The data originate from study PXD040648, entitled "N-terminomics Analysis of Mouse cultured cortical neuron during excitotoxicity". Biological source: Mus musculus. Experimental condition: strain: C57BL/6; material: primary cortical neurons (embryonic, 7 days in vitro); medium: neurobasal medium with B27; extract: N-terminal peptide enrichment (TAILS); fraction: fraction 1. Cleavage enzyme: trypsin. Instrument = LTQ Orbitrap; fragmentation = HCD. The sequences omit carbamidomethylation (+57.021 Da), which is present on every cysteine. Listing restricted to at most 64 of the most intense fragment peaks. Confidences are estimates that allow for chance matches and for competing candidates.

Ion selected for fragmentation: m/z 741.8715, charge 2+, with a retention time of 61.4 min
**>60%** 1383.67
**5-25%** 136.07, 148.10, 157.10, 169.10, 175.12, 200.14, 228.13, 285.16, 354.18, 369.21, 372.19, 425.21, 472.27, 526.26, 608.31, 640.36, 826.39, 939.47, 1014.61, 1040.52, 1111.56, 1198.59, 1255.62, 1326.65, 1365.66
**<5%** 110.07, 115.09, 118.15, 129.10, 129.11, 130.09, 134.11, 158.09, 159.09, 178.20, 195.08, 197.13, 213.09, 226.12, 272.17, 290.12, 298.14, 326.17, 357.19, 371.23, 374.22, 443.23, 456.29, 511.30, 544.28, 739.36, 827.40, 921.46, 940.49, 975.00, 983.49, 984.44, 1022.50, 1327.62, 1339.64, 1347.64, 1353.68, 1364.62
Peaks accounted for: 129.10 a2, 129.11 imm R, 136.07 imm Y, 157.10 b2, 158.09 y1-NH3, 175.12 y1, 200.14 a3, 228.13 b3, 285.16 b4, 290.12 int(SMA), 354.18 b5-H2O, 357.19 y4-NH3, 372.19 b5, 374.22 y4, 425.21 b6-H2O, 443.23 b6, 526.26 b7-H2O, 544.28 b7, 608.31 y6, 739.36 y7, 826.39 y8, 921.46 y9-H2O, 939.47 y9, 1022.50 y10-H2O, 1040.52 y10, 1111.56 y11, 1198.59 y12, 1255.62 y13, 1326.65 y14, 1365.66 y15-H2O, 1383.67 y15
Putative IDs:
  (me2)-AGAGSATLSMAYAGAR - 90%
PTMs: dimethylation on the N-terminus
Formula: C62H103N19O21S
Precursor error: -0.8 ppm
Share of listed intensity explained: 72%
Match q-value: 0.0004
Order not fixed by the main ion series: A11-Y12, A13-A15